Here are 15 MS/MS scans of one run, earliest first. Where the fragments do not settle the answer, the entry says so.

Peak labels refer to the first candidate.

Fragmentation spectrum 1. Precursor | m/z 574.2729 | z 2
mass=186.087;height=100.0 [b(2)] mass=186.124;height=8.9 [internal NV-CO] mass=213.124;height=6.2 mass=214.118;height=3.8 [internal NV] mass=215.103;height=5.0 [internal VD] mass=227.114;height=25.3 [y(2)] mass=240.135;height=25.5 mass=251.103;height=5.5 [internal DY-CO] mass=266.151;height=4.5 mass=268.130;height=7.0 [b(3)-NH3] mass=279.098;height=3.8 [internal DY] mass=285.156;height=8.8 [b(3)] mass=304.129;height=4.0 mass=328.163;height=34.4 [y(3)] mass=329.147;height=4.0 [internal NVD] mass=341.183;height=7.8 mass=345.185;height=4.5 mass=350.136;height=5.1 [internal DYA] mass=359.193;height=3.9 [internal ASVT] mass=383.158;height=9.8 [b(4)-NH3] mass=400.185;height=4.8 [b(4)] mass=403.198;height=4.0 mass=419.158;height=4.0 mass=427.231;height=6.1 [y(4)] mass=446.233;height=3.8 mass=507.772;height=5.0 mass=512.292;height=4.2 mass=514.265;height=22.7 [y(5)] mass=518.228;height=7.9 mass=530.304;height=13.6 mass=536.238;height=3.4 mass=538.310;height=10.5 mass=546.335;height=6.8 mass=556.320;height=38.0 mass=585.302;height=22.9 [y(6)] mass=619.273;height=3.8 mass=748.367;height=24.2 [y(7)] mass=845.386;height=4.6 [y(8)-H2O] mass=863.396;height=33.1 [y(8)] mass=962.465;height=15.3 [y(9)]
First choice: ANVDYASVTAH, 99%
Monoisotopic mass: 1146.5306 Da | Protein match: Small ribosomal subunit protein uS3 (rpsC, Q8KAH8) | Neutral mass: 1146.531 Da

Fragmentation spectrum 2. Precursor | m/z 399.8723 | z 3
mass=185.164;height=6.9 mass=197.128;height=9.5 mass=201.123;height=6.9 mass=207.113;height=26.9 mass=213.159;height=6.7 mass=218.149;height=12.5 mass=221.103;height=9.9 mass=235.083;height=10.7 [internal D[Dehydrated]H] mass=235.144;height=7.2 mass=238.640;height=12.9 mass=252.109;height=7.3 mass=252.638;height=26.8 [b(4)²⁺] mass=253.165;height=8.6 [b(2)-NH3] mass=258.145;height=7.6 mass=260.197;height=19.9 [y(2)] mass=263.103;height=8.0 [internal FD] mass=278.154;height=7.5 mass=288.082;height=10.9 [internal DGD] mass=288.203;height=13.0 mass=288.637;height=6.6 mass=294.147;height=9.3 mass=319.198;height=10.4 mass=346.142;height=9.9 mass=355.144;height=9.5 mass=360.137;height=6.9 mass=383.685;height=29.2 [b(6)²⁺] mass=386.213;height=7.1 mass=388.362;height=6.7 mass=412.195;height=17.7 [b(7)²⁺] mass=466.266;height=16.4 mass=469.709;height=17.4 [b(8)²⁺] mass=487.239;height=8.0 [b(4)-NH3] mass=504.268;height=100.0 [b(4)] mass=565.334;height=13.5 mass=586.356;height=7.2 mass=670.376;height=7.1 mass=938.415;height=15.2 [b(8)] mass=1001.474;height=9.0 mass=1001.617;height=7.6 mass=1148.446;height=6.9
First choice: IRD[Dehydrated]HFDGDLK, 40%
Neutral mass: 1196.595 Da

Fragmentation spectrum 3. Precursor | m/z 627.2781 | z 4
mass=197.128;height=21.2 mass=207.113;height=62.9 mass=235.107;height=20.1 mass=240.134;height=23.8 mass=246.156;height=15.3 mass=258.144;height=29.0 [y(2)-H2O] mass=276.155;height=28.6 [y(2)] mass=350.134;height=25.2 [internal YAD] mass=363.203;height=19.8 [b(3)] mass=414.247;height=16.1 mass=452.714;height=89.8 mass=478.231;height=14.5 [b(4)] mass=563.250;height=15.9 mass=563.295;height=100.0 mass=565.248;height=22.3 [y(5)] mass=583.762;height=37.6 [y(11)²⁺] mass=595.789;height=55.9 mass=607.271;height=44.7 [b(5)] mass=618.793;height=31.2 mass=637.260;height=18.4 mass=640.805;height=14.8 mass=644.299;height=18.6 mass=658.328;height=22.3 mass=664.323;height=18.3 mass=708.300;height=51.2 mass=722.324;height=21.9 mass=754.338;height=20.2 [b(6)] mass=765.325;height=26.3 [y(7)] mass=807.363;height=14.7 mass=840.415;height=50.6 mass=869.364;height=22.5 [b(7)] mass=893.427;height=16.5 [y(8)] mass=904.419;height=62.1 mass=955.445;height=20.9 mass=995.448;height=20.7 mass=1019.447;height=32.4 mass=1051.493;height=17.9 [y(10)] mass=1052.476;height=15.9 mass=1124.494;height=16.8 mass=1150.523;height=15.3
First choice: KYADEFDQNDIDGTKAESSDEK selected as M+1, 98%
Monoisotopic mass: 2504.0827 Da | Protein match: DNA polymerase III subunit alpha (dnaE, Q8KE50) | Neutral mass: 2505.083 Da (M+1 peak)

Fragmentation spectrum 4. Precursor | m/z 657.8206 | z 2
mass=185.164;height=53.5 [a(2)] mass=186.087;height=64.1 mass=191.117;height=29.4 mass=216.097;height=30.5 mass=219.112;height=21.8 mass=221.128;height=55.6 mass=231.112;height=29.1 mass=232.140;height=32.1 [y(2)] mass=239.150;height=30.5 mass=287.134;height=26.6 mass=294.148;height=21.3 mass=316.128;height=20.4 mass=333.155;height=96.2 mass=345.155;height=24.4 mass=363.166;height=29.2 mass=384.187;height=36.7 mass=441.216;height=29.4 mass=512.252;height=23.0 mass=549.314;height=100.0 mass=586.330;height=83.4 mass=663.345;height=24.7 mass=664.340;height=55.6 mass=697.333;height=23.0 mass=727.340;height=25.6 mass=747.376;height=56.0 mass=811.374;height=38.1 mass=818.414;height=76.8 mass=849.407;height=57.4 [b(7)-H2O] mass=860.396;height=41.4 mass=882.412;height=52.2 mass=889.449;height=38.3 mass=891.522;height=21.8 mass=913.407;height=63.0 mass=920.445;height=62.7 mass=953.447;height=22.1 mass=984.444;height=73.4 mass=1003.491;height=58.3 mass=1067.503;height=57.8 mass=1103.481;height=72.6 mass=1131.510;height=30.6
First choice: IVNEYFTTDGR, 35%
Neutral mass: 1313.627 Da

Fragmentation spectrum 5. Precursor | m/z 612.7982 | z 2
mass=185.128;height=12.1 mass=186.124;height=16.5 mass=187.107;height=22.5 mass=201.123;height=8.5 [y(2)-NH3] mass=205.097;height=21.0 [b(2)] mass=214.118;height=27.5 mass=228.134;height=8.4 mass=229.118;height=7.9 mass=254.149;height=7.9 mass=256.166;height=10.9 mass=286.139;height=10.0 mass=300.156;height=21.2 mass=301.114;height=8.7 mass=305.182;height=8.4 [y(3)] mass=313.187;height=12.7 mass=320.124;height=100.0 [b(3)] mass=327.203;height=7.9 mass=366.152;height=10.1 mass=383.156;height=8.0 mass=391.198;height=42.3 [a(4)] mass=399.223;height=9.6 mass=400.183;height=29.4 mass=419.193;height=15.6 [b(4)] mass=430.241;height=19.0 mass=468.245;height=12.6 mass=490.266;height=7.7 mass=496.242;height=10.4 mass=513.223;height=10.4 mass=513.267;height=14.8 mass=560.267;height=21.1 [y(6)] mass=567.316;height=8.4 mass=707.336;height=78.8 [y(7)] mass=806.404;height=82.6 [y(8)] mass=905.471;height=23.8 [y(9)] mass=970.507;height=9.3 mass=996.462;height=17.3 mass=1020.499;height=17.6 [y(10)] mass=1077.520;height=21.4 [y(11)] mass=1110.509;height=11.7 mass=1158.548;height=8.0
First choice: FGDVVFN[Ammonia-loss]GTSAK, 70%
Neutral mass: 1223.582 Da

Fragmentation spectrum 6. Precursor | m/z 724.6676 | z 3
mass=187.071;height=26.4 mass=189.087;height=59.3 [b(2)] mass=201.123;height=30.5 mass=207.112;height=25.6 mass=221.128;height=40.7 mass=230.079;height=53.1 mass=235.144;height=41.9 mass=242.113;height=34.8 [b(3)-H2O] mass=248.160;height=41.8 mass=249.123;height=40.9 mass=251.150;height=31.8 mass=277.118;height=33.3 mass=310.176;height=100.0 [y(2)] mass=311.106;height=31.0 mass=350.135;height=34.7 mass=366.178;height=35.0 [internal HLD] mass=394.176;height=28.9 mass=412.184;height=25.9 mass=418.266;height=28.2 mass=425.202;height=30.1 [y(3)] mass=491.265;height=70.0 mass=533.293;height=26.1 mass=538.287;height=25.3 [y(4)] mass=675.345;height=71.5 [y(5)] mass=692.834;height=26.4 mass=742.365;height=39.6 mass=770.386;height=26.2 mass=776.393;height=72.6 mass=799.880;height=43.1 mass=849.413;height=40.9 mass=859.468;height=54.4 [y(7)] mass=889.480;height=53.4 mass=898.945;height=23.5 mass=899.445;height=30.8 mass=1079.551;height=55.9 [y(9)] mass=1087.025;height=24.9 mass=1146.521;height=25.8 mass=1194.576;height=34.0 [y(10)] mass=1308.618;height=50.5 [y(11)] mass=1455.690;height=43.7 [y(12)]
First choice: TSADGDGLFNDGYALHLDYK, 99%
Monoisotopic mass: 2170.9807 Da | Protein match: Uncharacterized protein (CT1804, Q8KBI3) | Neutral mass: 2170.981 Da

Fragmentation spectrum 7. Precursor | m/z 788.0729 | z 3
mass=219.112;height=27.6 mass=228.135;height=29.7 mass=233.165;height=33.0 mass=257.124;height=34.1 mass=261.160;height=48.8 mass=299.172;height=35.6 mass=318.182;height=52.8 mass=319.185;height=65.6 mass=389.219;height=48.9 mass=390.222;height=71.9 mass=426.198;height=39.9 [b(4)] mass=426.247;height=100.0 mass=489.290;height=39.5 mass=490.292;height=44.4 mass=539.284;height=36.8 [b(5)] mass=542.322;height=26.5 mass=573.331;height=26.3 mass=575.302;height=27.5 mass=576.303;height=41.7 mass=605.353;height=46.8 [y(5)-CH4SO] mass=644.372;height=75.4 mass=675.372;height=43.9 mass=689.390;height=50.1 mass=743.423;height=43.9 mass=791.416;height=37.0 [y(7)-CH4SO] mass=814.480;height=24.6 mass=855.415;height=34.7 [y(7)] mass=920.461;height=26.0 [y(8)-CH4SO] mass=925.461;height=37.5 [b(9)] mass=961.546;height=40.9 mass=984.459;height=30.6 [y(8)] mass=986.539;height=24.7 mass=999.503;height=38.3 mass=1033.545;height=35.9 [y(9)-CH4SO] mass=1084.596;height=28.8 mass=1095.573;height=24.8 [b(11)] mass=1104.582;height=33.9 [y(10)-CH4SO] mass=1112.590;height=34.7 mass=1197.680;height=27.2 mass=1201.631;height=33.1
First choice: PAEQITVADIGVAIEGEPHLM[Oxidation]R, 85%
Monoisotopic mass: 2361.1998 Da | Protein match: Rrf2 family protein (CT0525, Q8KF07) | Neutral mass: 2361.197 Da

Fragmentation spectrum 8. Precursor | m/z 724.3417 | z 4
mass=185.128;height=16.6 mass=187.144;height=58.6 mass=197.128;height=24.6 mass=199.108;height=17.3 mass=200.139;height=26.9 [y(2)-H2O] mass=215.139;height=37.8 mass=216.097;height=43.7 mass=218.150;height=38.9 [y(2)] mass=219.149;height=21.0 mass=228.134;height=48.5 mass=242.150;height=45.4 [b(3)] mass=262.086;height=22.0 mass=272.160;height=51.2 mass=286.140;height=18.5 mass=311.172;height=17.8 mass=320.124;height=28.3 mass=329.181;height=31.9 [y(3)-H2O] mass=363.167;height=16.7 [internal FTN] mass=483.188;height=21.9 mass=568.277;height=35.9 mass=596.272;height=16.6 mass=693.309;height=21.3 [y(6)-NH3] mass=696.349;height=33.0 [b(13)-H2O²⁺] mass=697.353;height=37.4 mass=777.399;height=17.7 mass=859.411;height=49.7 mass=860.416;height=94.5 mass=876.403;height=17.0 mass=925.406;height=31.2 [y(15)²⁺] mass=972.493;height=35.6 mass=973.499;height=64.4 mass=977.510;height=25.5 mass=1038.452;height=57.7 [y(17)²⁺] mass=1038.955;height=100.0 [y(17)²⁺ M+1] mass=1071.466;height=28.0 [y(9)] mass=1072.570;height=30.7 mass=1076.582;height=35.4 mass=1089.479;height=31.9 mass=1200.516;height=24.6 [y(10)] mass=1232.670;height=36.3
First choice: AAVFTNLTPEHLDFHETMEEYAEAK selected as M+1, 90%
Monoisotopic mass: 2892.3276 Da | Protein match: UDP-N-acetylmuramoyl-L-alanyl-D-glutamate--2,6-diaminopimelate ligase (murE, Q8KGC9) | Neutral mass: 2893.338 Da (M+1 peak)

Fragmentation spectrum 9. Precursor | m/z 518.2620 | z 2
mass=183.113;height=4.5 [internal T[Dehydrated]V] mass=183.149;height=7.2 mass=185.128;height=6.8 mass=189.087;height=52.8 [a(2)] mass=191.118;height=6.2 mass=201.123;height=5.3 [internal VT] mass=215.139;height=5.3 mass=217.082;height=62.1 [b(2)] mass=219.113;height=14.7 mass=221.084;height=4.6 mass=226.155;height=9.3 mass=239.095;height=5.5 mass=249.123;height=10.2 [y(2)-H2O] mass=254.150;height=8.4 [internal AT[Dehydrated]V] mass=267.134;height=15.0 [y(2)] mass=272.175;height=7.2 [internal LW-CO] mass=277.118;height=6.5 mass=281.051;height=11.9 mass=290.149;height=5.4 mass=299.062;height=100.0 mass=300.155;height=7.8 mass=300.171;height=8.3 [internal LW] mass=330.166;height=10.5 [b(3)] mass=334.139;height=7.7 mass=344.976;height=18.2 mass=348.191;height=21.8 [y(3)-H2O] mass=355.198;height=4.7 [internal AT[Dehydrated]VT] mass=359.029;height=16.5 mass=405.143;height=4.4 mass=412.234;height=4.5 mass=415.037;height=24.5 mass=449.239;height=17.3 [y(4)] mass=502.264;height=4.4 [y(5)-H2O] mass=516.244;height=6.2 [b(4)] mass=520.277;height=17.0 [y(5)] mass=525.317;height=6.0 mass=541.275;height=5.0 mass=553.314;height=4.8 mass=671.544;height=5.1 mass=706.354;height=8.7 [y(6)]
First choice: SELWAT[Dehydrated]VTF, 75% / SELWATVT[Dehydrated]F, 10%
Protein match: Uncharacterized protein (CT1804, Q8KBI3) | Neutral mass: 1034.509 Da

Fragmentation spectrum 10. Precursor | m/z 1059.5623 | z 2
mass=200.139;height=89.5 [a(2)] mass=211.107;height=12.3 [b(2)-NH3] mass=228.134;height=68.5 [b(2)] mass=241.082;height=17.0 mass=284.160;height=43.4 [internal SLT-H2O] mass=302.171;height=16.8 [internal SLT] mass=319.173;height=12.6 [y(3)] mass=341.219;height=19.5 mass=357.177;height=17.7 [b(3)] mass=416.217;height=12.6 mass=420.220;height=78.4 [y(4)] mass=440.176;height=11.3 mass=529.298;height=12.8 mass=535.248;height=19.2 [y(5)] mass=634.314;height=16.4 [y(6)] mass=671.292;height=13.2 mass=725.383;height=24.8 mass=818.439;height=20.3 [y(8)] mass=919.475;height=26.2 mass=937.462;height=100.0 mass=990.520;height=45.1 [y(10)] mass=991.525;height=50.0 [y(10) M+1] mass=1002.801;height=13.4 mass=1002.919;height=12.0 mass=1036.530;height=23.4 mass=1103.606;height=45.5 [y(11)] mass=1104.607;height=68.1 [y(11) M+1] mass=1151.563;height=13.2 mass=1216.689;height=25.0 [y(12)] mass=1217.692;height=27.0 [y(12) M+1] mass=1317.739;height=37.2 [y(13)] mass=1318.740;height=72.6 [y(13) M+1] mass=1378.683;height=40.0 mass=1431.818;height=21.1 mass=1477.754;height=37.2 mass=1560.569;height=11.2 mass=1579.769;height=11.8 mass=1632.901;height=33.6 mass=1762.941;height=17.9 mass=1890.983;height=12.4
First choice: NIEEGGSLTIIATALVDTGSR selected as M+1, 99%
Monoisotopic mass: 2116.1012 Da | Protein match: Transcription termination factor Rho (rho, Q8KFQ8) | Neutral mass: 2117.110 Da (M+1 peak)

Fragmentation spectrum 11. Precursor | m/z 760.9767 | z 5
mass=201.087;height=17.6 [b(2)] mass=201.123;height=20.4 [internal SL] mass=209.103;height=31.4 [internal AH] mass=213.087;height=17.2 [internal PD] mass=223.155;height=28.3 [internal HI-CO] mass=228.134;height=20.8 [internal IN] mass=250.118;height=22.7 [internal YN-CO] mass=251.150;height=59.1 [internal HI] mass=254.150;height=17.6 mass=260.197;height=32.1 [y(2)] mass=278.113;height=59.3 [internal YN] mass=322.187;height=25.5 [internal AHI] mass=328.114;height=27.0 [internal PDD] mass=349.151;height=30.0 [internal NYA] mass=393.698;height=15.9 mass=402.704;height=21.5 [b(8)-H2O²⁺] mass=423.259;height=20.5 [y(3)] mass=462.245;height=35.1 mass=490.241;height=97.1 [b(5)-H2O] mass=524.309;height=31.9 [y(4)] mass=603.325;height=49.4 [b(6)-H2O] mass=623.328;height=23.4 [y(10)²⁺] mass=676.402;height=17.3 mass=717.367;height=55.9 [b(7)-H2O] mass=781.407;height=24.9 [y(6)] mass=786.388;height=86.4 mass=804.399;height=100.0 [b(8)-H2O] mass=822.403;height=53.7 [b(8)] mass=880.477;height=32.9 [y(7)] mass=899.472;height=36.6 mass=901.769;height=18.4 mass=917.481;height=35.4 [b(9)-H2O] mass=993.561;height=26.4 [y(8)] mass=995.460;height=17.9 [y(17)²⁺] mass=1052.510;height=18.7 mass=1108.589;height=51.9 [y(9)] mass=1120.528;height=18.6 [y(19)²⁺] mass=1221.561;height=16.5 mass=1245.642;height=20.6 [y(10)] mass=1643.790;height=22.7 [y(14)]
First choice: EAVAHINSLYNYALHLTMNPDDAHDLVQETYLK selected as M+2, 85%
Monoisotopic mass: 3797.8359 Da | Protein match: RNA polymerase sigma-70 factor, ECF subfamily (CT0648, Q8KEN8) | Neutral mass: 3799.847 Da (M+2 peak)

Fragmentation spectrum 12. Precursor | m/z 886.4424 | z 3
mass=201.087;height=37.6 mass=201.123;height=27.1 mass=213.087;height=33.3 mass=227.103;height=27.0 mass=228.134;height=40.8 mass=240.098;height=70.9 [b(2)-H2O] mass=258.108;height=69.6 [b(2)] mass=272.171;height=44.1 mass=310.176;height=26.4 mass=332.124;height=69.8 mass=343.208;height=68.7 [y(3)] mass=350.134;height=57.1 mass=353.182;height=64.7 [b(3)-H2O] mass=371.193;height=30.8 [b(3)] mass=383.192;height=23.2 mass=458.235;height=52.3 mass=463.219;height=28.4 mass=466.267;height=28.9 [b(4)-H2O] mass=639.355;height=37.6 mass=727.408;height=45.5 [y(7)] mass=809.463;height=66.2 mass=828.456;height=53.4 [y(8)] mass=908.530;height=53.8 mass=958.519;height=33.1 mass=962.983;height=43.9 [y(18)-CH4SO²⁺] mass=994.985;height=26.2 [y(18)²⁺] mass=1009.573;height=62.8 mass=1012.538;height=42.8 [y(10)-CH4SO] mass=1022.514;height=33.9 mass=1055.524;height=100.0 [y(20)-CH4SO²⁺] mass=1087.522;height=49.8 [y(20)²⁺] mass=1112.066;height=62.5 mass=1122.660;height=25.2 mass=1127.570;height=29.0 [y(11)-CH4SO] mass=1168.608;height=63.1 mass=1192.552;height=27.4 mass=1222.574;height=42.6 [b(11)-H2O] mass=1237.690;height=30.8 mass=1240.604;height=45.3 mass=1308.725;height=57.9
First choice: EQLLGQYLASDIIDM[Oxidation]TTGEVVPAR plus a sodium ion in place of a proton (+21.982 Da), site not determined, 40%
Neutral mass: 2656.305 Da

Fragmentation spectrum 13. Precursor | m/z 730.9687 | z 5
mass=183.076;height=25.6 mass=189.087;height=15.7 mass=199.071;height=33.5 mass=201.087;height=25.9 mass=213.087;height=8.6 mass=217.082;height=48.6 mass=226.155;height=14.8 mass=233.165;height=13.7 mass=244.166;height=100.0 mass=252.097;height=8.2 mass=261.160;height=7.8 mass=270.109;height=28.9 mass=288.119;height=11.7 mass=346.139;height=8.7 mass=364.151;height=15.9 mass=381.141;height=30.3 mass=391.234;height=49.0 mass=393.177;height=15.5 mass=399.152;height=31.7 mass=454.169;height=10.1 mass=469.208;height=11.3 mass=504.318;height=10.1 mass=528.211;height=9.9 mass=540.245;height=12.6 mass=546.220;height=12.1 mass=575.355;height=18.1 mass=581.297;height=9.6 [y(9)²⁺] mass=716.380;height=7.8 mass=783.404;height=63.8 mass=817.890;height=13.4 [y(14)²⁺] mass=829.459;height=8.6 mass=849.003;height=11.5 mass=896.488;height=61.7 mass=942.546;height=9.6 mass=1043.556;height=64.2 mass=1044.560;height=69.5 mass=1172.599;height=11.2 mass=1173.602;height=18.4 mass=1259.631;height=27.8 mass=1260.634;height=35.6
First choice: LGIAVETIPDPVQIHYHMPGGFDVPAWFDRDR selected as M+2, 60%
Neutral mass: 3649.807 Da (M+2 peak)

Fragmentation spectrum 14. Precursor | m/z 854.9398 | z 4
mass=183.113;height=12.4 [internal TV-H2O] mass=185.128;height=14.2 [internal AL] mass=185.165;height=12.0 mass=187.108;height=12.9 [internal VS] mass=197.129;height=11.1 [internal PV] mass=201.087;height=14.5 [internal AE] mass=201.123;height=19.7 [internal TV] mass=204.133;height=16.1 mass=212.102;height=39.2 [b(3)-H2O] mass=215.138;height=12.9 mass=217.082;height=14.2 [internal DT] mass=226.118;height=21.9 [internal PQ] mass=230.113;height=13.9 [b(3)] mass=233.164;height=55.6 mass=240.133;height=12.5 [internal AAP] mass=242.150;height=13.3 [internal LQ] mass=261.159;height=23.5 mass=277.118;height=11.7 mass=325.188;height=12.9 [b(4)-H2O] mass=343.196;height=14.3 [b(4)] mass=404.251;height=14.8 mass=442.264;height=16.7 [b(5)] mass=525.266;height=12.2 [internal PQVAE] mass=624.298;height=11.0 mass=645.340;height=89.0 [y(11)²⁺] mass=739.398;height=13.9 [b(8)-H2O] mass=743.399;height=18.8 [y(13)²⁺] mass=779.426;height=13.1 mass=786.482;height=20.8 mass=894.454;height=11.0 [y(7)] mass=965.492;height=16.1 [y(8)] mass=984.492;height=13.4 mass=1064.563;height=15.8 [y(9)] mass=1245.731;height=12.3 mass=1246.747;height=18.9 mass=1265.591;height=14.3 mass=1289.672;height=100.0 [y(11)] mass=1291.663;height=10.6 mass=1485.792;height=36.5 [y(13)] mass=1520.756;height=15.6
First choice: GTALVDTVSSLLQESSAEAAPVPQVAEKFDVEK selected as M+1, 65% / GTALVDTVSSLLQ[Deamidated]ESSAEAAPVPQVAEKFDVEK, 25%
Protein match: Hydrogenase/sulfur reductase, beta subunit (hydB-2, Q8KD08) | Neutral mass: 3415.730 Da (M+1 peak)

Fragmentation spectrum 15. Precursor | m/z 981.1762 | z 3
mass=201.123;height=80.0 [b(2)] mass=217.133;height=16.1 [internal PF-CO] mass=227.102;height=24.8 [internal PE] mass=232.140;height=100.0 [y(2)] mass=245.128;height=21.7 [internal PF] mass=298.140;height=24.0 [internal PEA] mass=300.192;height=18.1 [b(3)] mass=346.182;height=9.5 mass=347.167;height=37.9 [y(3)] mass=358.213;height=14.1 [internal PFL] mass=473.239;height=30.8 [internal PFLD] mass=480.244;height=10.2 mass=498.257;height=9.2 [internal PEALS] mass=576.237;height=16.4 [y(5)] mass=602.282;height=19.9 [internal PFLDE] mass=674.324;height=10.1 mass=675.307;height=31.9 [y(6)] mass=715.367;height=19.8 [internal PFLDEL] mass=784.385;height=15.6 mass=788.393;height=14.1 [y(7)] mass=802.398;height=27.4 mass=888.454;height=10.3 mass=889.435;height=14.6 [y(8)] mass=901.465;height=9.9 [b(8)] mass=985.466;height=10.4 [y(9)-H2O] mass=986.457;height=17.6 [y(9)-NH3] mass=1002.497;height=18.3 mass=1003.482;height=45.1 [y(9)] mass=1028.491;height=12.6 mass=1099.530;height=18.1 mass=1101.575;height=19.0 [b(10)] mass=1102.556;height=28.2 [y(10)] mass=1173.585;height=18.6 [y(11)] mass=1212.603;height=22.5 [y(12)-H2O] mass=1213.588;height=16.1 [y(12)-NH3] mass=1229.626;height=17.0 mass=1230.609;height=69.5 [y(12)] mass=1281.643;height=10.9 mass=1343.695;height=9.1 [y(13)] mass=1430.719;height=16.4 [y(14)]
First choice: TVVPFLDELSPEALSIGAVNTIVNDN[Deamidated]GR, 95%
Monoisotopic mass: 2940.5080 Da | Protein match: Shikimate dehydrogenase (NADP(+)) (aroE, Q8KBH8) | Neutral mass: 2940.507 Da

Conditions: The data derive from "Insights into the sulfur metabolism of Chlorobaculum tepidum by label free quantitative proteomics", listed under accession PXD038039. The sample comes from Chlorobaculum tepidum TLS. Sample conditions: material: whole cell lysate; time: 20 hours post incubation. Proteolysis was carried out with trypsin. Fragmentation type: HCD.